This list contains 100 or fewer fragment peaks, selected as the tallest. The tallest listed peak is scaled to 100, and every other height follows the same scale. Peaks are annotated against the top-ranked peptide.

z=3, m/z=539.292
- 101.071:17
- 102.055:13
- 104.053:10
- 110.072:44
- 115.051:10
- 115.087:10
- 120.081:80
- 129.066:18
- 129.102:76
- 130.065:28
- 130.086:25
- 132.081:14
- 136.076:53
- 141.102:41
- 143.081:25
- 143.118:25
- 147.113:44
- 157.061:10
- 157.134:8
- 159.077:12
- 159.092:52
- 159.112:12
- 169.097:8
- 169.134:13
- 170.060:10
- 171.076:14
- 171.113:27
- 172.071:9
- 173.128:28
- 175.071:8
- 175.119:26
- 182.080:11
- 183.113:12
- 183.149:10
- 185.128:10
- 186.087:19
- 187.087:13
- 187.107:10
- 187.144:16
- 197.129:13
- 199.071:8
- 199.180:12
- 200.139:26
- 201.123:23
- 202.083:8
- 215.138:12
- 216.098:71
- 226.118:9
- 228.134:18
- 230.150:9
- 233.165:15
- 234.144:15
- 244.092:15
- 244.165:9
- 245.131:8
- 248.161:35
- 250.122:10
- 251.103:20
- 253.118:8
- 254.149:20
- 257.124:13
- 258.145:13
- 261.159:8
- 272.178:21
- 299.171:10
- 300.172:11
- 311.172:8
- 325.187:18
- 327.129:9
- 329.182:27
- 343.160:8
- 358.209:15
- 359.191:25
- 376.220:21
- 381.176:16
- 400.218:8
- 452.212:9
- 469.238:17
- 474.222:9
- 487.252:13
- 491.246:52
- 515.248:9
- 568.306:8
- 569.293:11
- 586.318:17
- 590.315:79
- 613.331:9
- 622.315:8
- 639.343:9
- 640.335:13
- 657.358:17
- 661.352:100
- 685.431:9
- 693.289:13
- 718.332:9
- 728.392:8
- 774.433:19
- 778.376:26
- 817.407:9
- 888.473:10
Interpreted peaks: y1+ +K = 147.113, y2+ +T = 248.161, y3+ +Q = 376.220, y4+ +D = 491.246, y5+ +V = 590.315, y6+ +A = 661.352, y7+ +L = 774.433, y8+ +N = 888.473, b2+ +TN = 216.098, b3+ +L = 329.182, b5+ +SA = 487.252, b6+ +V = 586.318, b7+ +A = 657.358, b8+ +A = 728.392, y1-H2O+ = 129.102, y1-NH3+ = 130.086, y2-H2O+ = 230.150, y3-H2O+ = 358.209, y3-NH3+ = 359.191, y4-NH3+ = 474.222, b2-NH3+ = 199.071, b3-H2O+ = 311.172, b5-H2O+ = 469.238, b6-H2O+ = 568.306, b6-NH3+ = 569.293, b7-H2O+ = 639.343, b7-NH3+ = 640.335, int(AAN) = 257.124, int(SAV) = 258.145, int(ANL) = 299.171, int(VDQ) = 343.160, immonium Q = 101.071
Top candidate: TNLSAVAANLAVDQTK (almost certain, 99%)
Modifications: none
Monoisotopic mass: 1614.8577 Da
Share of listed intensity explained: 41%
Backbone bonds with an ion: 13 of 15
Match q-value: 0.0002
Measured neutral mass: 1614.854 Da
Order not fixed by the main ion series: T1-N2, S4-A5

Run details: The sample analysed here came from Drosophila melanogaster. Digest: trypsin. These are HCD spectra acquired on Q Exactive.